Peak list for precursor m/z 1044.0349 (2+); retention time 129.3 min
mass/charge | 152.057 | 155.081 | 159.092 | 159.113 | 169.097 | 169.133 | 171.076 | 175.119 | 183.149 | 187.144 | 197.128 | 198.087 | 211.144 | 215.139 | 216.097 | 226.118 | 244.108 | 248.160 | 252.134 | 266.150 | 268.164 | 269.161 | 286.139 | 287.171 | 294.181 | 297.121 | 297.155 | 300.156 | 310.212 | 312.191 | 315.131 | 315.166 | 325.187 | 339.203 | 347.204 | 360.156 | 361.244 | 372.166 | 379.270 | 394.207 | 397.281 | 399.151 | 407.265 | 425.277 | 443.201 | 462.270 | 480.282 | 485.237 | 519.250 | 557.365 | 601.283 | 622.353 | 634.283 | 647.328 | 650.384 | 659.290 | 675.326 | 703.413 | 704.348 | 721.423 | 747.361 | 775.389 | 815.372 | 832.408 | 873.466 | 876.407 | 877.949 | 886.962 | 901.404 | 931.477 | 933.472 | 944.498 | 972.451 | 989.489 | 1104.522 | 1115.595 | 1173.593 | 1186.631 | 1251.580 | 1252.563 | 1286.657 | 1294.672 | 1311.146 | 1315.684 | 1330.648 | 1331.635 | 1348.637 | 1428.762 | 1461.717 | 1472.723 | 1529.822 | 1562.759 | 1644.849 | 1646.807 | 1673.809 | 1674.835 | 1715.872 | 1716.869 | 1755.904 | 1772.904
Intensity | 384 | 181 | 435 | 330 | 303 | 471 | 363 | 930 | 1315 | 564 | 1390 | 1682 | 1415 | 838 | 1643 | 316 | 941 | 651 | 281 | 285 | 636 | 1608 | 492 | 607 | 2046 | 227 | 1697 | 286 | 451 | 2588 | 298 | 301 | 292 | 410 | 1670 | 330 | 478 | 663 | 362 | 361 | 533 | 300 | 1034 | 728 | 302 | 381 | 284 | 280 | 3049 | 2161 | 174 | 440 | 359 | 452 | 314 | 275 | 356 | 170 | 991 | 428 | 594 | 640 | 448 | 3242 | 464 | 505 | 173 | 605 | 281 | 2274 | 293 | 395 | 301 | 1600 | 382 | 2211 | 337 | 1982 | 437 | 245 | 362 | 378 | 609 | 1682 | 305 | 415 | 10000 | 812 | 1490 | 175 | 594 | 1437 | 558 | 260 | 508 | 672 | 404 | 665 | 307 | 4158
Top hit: GASVPLTLPFDLELDGDTAR
Match probability: 99%
Other candidates: -
Mods: none; Mass error: -1.4 ppm; Taxon: Ruegeria pomeroyi
Peak labels: 169.13 is int(VP-CO), 175.12 is y1, 183.15 is int(PL-CO), 197.13 is int(VP), 198.09 is b3-H2O, 211.14 is int(PL), 216.10 is b3, 286.14 is int(LDG), 287.17 is a4, 294.18 is int(PLT-H2O), 297.16 is b4-H2O, 310.21 is int(VPL), 312.19 is int(PLT), 315.17 is b4, 347.20 is y3, 360.16 is int(PFD), 394.21 is b5-H2O, 425.28 is int(PLTL), 519.25 is y5, 634.28 is y6, 721.42 is b8-H2O, 747.36 is y7, 876.41 is y8, 877.95 is y16-H2O++, 886.96 is y16++, 972.45 is y9-NH3, 989.49 is y9, 1104.52 is y10, 1251.58 is y11, 1348.64 is y12, 1461.72 is y13, 1562.76 is y14, 1772.90 is y16
Likely co-fragmented peptide: LTAGSNGALDPADFDRTVGTLLAGGSDPVITK/3 at m/z 1043.87, with 215.14 is b2, 248.16 is y2, 361.24 is y3, 557.37 is y5, 873.47 is y9, 944.50 is y10

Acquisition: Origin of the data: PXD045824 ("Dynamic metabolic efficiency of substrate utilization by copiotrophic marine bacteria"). Species listed for the study: Alteromonas macleodii and Ruegeria pomeroyi DSS-3. Recorded for this sample: strain: DSS-3; material: cells; medium: glucose + acetate. Protease: trypsin. The measurements were made on Orbitrap Fusion.